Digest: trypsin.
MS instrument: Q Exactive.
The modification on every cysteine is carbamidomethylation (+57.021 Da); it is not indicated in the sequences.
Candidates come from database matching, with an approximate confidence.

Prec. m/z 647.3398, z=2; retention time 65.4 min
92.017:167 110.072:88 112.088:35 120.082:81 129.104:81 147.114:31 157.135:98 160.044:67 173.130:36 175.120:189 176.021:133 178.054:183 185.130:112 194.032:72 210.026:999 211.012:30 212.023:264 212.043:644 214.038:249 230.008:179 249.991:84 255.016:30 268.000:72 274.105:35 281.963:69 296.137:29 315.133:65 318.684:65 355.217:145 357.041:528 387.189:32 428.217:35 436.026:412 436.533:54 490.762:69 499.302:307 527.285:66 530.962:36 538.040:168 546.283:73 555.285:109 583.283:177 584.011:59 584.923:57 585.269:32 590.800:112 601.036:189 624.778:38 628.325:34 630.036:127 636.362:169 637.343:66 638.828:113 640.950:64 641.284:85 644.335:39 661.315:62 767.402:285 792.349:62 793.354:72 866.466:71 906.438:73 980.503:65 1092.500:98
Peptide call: LAENVMHPLNR
Probability correct: 99%
PTMs: none
Chemical formula: C55H92N18O16S
Annotated peaks:
92.017 167 ?
110.072 88 Imm-H
112.088 35 Imm-R-17
120.082 81 ?
129.104 81 ?
147.114 31 ?
157.135 98 a2
160.044 67 ?
173.130 36 ?
175.120 189 y1
176.021 133 ?
178.054 183 ?
185.130 112 b2
194.032 72 ?
210.026 999 ?
211.012 30 ?
212.023 264 ?
212.043 644 ?
214.038 249 ?
230.008 179 ?
249.991 84 ?
255.016 30 ?
268.000 72 ?
274.105 35 ?
281.963 69 ?
296.137 29 ?
315.133 65 AEN internal
318.684 65 y5^2
355.217 145 ?
357.041 528 ?
387.189 32 ?
428.217 35 b4
436.026 412 ?
436.533 54 ?
490.762 69 y8^2
499.302 307 y4
527.285 66 b5
530.962 36 ?
538.040 168 ?
546.283 73 y9-18^2
555.285 109 y9^2
583.283 177 ?
584.011 59 ?
584.923 57 ?
585.269 32 ?
590.800 112 y10^2
601.036 189 ?
624.778 38 ?
628.325 34 ?
630.036 127 ?
636.362 169 y5
637.343 66 ?
638.828 113 p-17^2
640.950 64 ?
641.284 85 ?
644.335 39 ?
661.315 62 ?
767.402 285 y6
792.349 62 ?
793.354 72 ?
866.466 71 y7
906.438 73 ?
980.503 65 ?
1092.500 98 ?